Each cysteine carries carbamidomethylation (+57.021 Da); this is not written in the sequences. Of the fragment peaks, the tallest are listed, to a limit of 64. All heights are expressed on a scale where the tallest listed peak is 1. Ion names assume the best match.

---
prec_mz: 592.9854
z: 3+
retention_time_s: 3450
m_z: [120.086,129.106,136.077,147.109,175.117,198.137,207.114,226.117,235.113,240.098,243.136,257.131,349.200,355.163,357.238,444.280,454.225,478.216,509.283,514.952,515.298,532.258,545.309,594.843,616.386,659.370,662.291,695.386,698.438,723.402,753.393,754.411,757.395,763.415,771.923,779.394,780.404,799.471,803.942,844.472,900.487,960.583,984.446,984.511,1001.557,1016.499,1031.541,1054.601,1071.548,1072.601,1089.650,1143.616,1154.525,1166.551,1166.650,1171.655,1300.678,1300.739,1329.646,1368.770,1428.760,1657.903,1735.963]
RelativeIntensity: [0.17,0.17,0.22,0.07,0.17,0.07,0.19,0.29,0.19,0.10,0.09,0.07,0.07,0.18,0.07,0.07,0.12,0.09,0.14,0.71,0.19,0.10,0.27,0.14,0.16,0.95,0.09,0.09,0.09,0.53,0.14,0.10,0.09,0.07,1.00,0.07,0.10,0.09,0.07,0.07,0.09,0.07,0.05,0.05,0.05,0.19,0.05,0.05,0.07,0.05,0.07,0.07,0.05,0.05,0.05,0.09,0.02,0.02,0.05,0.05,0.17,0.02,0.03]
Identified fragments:
175.117: y1 +R
616.386: y5
444.280: y8++ +ATV
545.309: y10++ +AM
594.843: y11++ +V
659.370: y12++ +E
723.402: y13++ +Q
771.923: y14++ +P
514.952: y14+++
698.438: y6-NH3
799.471: y7-NH3
1001.557: y9-NH3
1072.601: y10-NH3
1171.655: y11-NH3
1428.760: y13-NH3
763.415: y14-NH3++
207.114: a2
226.117: int. PQ
355.163: int. PQE
454.225: int. PQEV
136.077: immonium Y
Putative peptide: YAPQEVAMATVTALRR 99%
Precursor mass error: -0.5 ppm; Matched intensity: 62%; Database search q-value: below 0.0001; Measured neutral mass: 1775.934 Da; Order not shown by the fragments: Y1-A2, A7-M8, A9-V11, T12-R15

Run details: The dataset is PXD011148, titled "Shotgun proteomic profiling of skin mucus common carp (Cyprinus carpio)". The biological material was derived from Cyprinus carpio. The proteins were cleaved with trypsin. These spectra were measured on TripleTOF 5600.